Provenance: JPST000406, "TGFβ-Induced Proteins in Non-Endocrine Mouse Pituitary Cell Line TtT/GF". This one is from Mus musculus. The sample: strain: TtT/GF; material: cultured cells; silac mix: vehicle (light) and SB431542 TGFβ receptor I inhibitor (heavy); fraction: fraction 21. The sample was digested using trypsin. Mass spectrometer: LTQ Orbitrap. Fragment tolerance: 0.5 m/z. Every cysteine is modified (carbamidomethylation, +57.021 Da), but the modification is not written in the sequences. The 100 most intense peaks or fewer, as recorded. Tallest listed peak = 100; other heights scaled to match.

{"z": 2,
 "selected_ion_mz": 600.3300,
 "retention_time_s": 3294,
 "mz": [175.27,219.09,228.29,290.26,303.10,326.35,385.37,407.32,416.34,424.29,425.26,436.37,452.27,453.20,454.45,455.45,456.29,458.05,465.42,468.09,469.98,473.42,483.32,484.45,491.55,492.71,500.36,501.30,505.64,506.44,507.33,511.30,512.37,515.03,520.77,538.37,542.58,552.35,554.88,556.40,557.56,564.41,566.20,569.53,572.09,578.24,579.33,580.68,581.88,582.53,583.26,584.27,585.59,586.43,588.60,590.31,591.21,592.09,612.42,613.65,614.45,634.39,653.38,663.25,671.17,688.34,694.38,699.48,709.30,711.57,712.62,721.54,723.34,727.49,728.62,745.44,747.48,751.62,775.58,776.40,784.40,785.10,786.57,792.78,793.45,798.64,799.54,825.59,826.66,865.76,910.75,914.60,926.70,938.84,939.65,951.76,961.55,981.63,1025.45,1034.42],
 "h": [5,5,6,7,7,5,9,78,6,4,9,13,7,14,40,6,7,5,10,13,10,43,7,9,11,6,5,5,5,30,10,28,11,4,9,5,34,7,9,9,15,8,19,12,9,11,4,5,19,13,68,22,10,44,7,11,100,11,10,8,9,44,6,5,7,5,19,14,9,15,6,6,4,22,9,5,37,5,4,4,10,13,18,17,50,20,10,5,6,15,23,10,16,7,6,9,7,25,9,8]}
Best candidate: AFAYLQVPER(+6)
Assignment confidence: high
Other candidates: n/a
Modified residues: a heavy SILAC label on R10; Formula: C50[13C]6H84N14O15; Monoisotopic mass: 1198.6442 Da; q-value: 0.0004; Protein's organism: Mus musculus; Order not fixed by the main ion series: A1-F2, P8-R10
What each peak is:
m/z 219.09: b2
m/z 290.26: b3
m/z 407.32: y3
m/z 425.26: a4
m/z 453.20: b4
m/z 491.55: y8²⁺
m/z 506.44: y4
m/z 507.33: y4 isotope
m/z 538.37: a5
m/z 566.20: b5
m/z 591.21: parent-H2O²⁺
m/z 634.39: y5
m/z 694.38: b6
m/z 747.48: y6
m/z 775.58: b7-H2O
m/z 776.40: b7-NH3
m/z 793.45: b7
m/z 981.63: y8